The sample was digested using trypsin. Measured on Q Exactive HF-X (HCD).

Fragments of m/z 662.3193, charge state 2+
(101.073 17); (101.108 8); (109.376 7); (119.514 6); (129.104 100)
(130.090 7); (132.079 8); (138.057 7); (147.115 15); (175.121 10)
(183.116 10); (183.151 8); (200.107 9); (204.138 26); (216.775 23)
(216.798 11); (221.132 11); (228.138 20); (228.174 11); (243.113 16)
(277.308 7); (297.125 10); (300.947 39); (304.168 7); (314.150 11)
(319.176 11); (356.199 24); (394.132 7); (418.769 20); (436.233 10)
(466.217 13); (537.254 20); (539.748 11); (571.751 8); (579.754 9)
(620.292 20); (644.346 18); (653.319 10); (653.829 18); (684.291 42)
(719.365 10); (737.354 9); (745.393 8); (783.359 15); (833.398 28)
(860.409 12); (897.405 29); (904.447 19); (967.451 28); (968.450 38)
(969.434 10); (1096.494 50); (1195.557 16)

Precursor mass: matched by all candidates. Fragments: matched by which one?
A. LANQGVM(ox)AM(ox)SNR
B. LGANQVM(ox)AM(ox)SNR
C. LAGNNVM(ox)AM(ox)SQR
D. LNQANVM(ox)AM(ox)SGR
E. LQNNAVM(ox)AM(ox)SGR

Option D, LNQANVM(ox)AM(ox)SGR.

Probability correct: 0.99
Ion assignments: 175.12 -> y1; 319.18 -> y3; 466.22 -> y4; 537.25 -> y5; 684.29 -> y6; 783.36 -> y7; 897.41 -> y8; 968.45 -> y9; 1096.49 -> y10; 228.14 -> b2; 356.20 -> b3; 620.29 -> y6-CH4SO; 719.37 -> y7-CH4SO; 904.45 -> y9-CH4SO; 539.75 -> y10-H2O^2; 653.32 -> precursor-H2O^2; 314.15 -> int NQA; 101.07 -> imm(Q)